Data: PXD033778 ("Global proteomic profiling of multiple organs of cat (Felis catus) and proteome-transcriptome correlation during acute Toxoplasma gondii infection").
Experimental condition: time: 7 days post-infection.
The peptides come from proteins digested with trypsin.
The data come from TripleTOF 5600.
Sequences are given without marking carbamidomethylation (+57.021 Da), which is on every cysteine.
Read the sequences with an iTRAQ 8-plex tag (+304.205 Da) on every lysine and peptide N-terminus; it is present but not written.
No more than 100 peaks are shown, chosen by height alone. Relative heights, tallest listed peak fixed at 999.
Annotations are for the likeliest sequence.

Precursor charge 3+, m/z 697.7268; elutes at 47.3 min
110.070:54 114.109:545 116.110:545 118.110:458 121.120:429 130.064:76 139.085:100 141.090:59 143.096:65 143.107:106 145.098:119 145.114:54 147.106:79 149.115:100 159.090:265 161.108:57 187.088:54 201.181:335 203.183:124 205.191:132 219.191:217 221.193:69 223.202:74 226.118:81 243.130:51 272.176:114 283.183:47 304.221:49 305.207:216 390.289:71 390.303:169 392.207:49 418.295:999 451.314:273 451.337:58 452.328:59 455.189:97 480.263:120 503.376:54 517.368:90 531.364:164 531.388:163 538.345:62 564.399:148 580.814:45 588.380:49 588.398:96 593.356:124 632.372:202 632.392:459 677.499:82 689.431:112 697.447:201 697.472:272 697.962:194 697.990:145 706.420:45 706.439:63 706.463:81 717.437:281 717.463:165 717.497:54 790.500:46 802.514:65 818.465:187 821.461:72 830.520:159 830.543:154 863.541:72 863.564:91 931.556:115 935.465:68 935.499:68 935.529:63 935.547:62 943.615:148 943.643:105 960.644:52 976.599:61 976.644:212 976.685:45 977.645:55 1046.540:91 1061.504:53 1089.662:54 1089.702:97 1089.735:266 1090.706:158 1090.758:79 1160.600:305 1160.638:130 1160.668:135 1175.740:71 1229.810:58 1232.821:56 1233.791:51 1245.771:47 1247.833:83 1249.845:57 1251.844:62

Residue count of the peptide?
15 residues in total.

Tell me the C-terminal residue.
Arginine (R)

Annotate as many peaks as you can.
272.176 is y2+, 480.263 is y4+, 593.356 is y5+, 706.439 is y6+, 821.461 is y7+, 935.499 is y8+, 1160.600 is y10+, 580.814 is y10++, 418.295 is b1+, 517.368 is b2+, 632.392 is b3+, 818.465 is b4+, 931.556 is b5+, 392.207 is y3-NH3+, 1046.540 is y9-NH3+, 390.303 is a1+, 455.189 is internal PQND, 110.070 is immonium H, 159.090 is immonium W, 114.109 is tag reporter, 116.110 is tag reporter, 118.110 is tag reporter, 121.120 is tag reporter

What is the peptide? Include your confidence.
IVDWLPQNDLLAHPR
ID confidence: 0.99
Runners-up: nothing close

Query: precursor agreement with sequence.
m/z calculated: 697.7266. Resulting error: +0.3 ppm.

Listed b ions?
b1, b2, b3, b4 and b5.

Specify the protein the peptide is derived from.
glucuronosyltransferase (UGT3A2, A0ABI7Y1P7), residues 346 to 360.

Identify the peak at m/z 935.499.
Peak at m/z 935.499, assigned y8+: the last 8 residues (NDLLAHPR), charge 1+.